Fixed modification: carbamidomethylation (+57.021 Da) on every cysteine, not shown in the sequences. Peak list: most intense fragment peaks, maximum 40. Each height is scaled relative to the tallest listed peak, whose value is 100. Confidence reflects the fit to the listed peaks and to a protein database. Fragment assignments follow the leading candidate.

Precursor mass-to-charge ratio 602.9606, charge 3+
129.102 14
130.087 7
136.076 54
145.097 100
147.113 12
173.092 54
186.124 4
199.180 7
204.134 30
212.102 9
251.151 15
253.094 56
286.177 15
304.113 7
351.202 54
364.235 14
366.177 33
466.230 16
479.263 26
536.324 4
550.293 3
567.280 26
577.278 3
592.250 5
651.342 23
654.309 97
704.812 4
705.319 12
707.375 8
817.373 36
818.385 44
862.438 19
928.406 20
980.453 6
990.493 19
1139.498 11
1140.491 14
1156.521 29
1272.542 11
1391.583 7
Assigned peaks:
129.102  y1-H2O
130.087  y1-NH3
136.076  Imm-Y
145.097  a2
147.113  y1
173.092  b2
186.124  y2-H2O
204.134  y2
212.102  int(PN)
251.151  int(IH)
253.094  int(HD)
286.177  b3
304.113  int(STD)
351.202  y3
364.235  int(IIH)
366.177  int(IHD)
466.230  y4
479.263  int(IIHD)
536.324  b5
567.280  y5
577.278  b10++
651.342  b6
654.309  y6
704.812  y12++
817.373  y7
862.438  b8
928.406  y8-NH3
990.493  b9
1139.498  y10-NH3
1156.521  y10
1391.583  y12-NH3
Proposed sequence: TAIIHDPNQYSTDFGK
Probability: 99%
Alternative assignments: nothing close
Modifications: none
Chemical formula: C80H119N21O27
Mass error: +0.9 ppm
Bond coverage: 13 of 15
Source protein: Thiamine pyrophosphokinase (SMACR_05633, A0A8S8ZM02)
Location: 141-156
Measured neutral mass: 1805.860 Da

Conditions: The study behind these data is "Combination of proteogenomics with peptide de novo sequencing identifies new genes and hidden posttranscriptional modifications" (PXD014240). Organism: Sordaria macrospora. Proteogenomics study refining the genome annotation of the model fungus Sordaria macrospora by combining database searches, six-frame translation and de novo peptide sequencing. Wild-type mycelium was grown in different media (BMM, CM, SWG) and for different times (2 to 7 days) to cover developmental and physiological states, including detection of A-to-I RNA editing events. Experimental condition: strain: R19027 (wild type); genotype: wild type; genome: PRJNA391581; material: mycelium; time: 7 days; medium: BMM liquid medium; method: trypsin digestion, pH 8. Enzymatic digestion was performed using trypsin.